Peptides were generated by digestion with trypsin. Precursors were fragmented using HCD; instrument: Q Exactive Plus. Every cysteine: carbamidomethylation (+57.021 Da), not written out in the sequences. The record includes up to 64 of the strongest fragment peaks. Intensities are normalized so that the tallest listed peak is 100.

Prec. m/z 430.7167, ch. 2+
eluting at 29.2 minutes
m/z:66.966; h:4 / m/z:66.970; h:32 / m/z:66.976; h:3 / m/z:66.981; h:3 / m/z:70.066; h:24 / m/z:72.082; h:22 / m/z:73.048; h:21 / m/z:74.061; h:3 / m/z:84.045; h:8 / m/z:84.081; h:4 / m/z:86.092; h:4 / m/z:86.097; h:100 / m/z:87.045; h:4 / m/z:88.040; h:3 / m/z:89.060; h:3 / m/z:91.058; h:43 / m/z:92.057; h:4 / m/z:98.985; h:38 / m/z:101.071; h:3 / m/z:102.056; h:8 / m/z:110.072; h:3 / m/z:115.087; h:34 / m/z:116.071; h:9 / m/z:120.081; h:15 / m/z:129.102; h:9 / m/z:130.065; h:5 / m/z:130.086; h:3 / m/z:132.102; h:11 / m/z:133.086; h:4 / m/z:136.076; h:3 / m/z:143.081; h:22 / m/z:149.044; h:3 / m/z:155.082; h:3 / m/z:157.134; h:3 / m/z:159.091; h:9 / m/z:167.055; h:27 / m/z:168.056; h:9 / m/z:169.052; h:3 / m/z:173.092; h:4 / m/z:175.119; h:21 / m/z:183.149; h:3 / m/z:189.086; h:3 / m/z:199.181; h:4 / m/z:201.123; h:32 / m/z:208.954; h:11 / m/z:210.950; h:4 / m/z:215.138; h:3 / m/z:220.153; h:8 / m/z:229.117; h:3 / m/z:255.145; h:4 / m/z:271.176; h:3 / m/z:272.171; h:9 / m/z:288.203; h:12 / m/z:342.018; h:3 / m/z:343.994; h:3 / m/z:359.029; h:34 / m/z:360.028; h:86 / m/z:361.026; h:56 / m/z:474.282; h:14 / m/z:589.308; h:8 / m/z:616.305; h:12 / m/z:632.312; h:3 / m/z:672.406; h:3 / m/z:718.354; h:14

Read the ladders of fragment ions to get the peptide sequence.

The uncharged mass of the precursor at m/z 430.7167 (2+) is 859.419 Da.

The y ladder begins at 19.018 (water plus a proton) and is read from the C-terminus:
y1 175.119: +156.101 = R
y2 288.203: +113.084 = L/I
y3 474.282: +186.079 = W
y4 589.308: +115.026 = D
y5 718.354: +129.046 = E
Last y ion to MH+: 142.07 = perhaps A + A

Sequence with mass gaps: [gap 142.07]EDWLR. L = Leu or Ile.

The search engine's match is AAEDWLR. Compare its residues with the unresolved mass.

142.07: AA, 142.074 by calculation
The whole peptide comes to 859.419 Da, against 859.419 measured.

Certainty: 0.98
Explained peaks:
175.119	y1
288.203	y2
474.282	y3
589.308	y4
718.354	y5
143.081	b2
271.176	y2-NH3
115.087	a2
84.045	immonium E-H2O
86.097	immonium L/I
88.040	immonium D
102.056	immonium E
159.091	immonium W